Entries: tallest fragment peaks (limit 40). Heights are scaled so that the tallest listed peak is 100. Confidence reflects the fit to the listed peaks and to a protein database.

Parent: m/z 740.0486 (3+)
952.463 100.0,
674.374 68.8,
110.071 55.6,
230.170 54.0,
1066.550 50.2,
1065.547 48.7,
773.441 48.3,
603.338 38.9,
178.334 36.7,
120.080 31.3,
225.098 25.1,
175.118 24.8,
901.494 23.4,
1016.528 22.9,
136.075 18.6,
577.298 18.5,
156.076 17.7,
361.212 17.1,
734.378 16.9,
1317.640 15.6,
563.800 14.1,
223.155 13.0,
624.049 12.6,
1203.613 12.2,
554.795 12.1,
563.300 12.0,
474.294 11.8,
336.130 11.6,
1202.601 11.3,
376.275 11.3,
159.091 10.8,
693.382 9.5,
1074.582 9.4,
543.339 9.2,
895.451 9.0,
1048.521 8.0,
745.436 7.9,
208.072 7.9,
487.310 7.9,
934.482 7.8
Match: (tmt)-MIEAVQN(deam)HIGSLNWGYR - confident
Modifications: a TMT 6/10/11-plex tag on the N-terminus and deamidation on N7; Calculated monoisotopic mass: 2217.1204 Da; Share of listed intensity explained: 73%; Organism: Homo sapiens
Peak identities:
952.463 100.0 <y8>,
674.374 68.8 <b4>,
110.071 55.6 <imm. H>,
230.170 54.0 <cleaved tag>,
1066.550 50.2 <y9+i>,
1065.547 48.7 <y9>,
773.441 48.3 <b5>,
603.338 38.9 <b3>,
178.334 36.7 <?>,
120.080 31.3 <?>,
225.098 25.1 <?>,
175.118 24.8 <y1>,
901.494 23.4 <b6>,
1016.528 22.9 <b7>,
136.075 18.6 <imm. Y>,
577.298 18.5 <b8(2+)>,
156.076 17.7 <?>,
361.212 17.1 <b1>,
734.378 16.9 <precursor-NH3(3+)>,
1317.640 15.6 <y11>,
563.800 14.1 <?>,
223.155 13.0 <?>,
624.049 12.6 <?>,
1203.613 12.2 <y10+i>,
554.795 12.1 <?>,
563.300 12.0 <?>,
474.294 11.8 <b2>,
336.130 11.6 <?>,
1202.601 11.3 <y10>,
376.275 11.3 <?>,
159.091 10.8 <imm. W>,
693.382 9.5 <?>,
1074.582 9.4 <?>,
543.339 9.2 <?>,
895.451 9.0 <y7>,
1048.521 8.0 <y9-NH3>,
745.436 7.9 <?>,
208.072 7.9 <?>,
487.310 7.9 <?>,
934.482 7.8 <?>

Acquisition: Sample: Homo sapiens. Sample details: material: cultured cells. Proteolysis: trypsin. Precursors were fragmented using HCD; instrument: Orbitrap Fusion Lumos.